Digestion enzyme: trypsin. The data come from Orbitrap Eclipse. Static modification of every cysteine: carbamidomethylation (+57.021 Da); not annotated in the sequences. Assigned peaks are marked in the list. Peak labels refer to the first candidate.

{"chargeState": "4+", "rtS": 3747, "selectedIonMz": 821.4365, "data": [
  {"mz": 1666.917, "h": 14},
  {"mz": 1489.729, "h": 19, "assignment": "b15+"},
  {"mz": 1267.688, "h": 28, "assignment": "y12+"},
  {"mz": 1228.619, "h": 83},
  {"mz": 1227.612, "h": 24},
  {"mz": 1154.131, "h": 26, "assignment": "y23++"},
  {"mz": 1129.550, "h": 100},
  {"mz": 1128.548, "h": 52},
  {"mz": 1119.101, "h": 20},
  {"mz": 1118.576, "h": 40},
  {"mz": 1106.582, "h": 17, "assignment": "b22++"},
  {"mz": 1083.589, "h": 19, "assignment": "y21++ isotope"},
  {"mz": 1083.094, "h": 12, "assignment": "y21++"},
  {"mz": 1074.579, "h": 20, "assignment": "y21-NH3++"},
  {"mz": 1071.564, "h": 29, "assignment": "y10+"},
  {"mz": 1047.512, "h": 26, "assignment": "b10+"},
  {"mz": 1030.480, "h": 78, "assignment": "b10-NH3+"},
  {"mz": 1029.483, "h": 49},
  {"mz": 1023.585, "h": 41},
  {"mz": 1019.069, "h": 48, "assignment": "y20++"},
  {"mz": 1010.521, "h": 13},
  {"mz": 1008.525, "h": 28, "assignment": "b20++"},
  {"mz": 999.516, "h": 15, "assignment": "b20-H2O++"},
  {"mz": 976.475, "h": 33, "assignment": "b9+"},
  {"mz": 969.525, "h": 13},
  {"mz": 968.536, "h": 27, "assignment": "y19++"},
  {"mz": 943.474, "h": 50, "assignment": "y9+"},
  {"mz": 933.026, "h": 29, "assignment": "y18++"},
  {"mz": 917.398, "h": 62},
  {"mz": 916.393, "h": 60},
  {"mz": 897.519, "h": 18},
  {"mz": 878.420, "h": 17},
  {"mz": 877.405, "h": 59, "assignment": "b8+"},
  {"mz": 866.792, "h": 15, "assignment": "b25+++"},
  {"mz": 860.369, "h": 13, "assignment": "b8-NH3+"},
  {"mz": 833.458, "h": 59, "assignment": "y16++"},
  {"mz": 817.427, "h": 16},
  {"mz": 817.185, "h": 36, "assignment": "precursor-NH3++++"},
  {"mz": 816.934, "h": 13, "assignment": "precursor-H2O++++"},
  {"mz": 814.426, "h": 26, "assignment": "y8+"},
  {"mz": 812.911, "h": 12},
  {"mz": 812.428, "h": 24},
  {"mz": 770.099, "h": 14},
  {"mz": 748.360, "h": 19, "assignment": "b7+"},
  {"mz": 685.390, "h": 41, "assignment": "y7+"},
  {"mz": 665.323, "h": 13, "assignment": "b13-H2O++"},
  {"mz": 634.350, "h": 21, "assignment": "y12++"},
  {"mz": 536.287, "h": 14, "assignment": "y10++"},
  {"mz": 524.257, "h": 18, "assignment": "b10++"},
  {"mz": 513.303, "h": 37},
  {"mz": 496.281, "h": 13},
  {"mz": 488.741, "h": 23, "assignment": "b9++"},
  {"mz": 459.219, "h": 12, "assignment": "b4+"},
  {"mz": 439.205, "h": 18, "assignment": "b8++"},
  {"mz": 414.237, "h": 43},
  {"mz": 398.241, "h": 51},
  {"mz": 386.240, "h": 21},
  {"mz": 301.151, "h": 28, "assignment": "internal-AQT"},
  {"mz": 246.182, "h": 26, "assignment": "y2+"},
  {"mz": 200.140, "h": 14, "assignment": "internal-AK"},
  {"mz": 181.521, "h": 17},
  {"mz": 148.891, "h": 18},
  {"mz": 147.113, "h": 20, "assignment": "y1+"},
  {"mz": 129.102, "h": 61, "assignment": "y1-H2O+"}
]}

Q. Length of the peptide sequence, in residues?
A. The peptide has 32 residues.

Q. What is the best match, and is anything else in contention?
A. KSQDFAAEVAAQTAAKPVTTPVKEEPAAAEVK
Match confidence: 0.99
Other possibilities: none

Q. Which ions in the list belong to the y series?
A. y1, y2, y7, y8, y9, y10, y12, y16, y18, y19, y20, y21 and y23.

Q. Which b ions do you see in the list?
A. b4, b7, b8, b9, b10, b15, b20, b22 and b25.

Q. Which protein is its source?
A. Elongation factor Ts, mitochondrial (EFTS, A0A9D4YQ80, Pisum sativum), residues 798 to 829.

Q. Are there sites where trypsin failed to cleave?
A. Total missed: 2 (after K1 and K23).